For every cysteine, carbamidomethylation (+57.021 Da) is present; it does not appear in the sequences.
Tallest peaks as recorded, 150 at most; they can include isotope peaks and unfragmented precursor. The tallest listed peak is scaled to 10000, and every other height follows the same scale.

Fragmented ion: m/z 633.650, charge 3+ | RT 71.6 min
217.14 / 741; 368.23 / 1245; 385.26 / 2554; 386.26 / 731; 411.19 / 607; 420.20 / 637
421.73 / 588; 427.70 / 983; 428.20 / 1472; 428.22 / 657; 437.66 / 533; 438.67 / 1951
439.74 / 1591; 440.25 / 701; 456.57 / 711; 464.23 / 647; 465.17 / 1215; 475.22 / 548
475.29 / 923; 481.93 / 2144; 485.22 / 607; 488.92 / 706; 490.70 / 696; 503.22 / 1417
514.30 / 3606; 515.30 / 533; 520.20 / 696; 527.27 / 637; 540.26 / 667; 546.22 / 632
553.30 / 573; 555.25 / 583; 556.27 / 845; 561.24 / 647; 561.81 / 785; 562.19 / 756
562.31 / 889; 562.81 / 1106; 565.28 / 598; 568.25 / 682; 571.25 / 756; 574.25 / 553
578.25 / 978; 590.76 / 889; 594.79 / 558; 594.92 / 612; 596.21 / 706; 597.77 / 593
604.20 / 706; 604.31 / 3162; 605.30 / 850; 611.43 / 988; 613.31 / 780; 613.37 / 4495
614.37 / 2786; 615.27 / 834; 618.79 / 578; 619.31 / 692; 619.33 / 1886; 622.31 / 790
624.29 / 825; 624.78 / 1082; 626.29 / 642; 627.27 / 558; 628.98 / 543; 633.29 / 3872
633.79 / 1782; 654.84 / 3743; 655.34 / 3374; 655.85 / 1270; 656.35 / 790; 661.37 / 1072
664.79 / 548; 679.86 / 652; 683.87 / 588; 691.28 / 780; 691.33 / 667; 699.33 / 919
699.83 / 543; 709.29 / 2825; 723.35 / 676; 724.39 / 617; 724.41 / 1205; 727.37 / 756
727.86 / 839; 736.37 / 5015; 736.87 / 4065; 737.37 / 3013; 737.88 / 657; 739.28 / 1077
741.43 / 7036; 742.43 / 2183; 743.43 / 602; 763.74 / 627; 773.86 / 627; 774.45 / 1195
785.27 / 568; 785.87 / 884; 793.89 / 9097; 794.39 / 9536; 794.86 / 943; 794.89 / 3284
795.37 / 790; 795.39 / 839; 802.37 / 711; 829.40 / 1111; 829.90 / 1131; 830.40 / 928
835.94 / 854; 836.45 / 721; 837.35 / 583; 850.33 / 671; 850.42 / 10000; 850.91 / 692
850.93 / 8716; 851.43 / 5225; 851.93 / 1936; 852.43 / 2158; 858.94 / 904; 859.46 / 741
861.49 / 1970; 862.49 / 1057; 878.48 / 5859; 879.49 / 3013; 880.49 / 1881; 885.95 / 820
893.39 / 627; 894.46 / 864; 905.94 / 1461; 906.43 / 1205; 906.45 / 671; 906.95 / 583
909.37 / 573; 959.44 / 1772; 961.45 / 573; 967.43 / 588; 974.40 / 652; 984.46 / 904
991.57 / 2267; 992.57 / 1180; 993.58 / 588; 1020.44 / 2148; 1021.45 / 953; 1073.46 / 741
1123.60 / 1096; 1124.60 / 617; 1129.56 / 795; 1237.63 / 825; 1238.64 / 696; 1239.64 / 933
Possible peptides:
1. AQLDYADMLHQVEPLR - 0.99
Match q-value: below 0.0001; Precursor neutral mass: 1897.928 Da; Order not shown by the fragments: A1-Q2, P14-R16
What each peak is: 368.23 y3-17; 385.26 y3; 386.26 y3 M+1; 411.19 b4-17; 428.22 b4; 439.74 y7^2+; 465.17 DYAD internal; 514.30 y4; 515.30 y4 M+1; 553.30 y9-17^2+; 561.81 y9^2+; 562.31 y9^2+ M+1; 562.81 y9^2+ M+2; 571.25 b10-17^2+; 574.25 b5-17; 613.37 y5; 614.37 y5 M+1; 619.33 y10^2+; 654.84 y11^2+; 655.34 y11^2+ M+1; 655.85 y11^2+ M+2; 656.35 y11^2+ M+3; 724.41 y6-17; 727.37 y12-18^2+; 727.86 y12-17^2+; 736.37 y12^2+; 736.87 y12^2+ M+1; 737.37 y12^2+ M+2; 737.88 y12^2+ M+3; 741.43 y6; 742.43 y6 M+1; 743.43 y6 M+2; 793.89 y13^2+; 794.39 y13^2+ M+1; 794.89 y13^2+ M+2; 795.39 y13^2+ M+3; 850.42 y14^2+; 850.93 y14^2+ M+1; 851.43 y14^2+ M+2; 851.93 y14^2+ M+3; 878.48 y7; 879.49 y7 M+1; 880.49 y7 M+2; 905.94 y15-17^2+; 906.45 y15-17^2+ M+1; 906.95 y15-17^2+ M+2; 991.57 y8; 992.57 y8 M+1; 993.58 y8 M+2; 1237.63 y10

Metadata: Taxon: Adineta vaga. Conditions of this sample: material: whole animal soluble protein extract. Protein digestion was performed with trypsin. MS instrument: timsTOF Pro.